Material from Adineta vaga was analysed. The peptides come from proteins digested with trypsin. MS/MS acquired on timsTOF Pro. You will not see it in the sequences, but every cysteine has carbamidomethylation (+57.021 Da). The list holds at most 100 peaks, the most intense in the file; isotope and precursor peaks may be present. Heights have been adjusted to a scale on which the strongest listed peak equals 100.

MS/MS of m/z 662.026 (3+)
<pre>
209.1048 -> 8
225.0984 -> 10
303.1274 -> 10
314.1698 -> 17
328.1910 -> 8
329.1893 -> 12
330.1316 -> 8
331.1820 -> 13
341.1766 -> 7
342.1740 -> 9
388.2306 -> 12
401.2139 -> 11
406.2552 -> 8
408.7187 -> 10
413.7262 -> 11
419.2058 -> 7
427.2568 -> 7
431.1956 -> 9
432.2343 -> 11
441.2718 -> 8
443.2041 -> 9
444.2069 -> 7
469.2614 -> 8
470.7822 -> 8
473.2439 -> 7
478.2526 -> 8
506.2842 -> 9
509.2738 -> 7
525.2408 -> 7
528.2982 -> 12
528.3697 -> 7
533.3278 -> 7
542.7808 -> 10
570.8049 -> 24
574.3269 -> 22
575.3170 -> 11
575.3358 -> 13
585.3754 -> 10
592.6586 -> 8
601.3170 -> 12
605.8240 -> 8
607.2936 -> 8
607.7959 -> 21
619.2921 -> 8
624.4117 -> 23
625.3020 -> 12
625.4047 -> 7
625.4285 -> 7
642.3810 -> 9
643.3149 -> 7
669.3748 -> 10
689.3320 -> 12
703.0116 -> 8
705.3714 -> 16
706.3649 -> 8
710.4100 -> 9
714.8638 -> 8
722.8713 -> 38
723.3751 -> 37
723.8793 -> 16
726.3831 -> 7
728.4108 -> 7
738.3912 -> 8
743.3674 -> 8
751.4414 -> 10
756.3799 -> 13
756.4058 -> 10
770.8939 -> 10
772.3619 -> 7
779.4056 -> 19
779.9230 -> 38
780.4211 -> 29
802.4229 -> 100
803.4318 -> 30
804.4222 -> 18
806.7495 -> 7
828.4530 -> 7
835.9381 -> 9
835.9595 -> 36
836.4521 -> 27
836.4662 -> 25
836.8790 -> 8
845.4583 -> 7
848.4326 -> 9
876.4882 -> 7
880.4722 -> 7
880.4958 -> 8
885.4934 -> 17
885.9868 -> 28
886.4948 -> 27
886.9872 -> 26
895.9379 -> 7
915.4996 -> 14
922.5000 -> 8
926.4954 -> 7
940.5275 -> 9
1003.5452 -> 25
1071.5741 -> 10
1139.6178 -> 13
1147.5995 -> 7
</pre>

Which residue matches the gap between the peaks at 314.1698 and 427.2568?
Taking the difference yields 113.0870, in agreement with leucine or isoleucine (L/I), residue mass 113.0841.

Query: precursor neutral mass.
Neutral mass = 3 × (m/z − 1.00728) = 1983.056 Da.

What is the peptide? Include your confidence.
DVVILFSAHSLPMSVVNR
Est. probability: 0.99

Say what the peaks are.
b3 314.1698 | y3 388.2306 | b4 427.2568 | internal-FSAH 443.2041 | y5 574.3269 | y5 13C 575.3358 | y11++ 605.8240 | y6 705.3714 | y13++ 722.8713 | y13++ 13C 723.3751 | y13++ 13C2 723.8793 | y14-NH3++ 770.8939 | y14++ 779.4056 | y7 802.4229 | y7 13C 803.4318 | y15++ 835.9595 | y15++ 13C 836.4662 | y16-H2O++ 876.4882 | y16++ 885.4934 | y8 915.4996 | y17-NH3++ 926.4954 | y10 1139.6178

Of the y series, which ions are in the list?
y3, y5, y6, y7, y8, y10, y11, y13, y14, y15 and y16.

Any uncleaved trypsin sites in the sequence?
It has none.

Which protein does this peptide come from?
Ferrochelatase (EDS130_LOCUS1143, A0A813N3G3, Adineta ricciae), residues 261 to 278 (other genes whose proteins hold it: 9).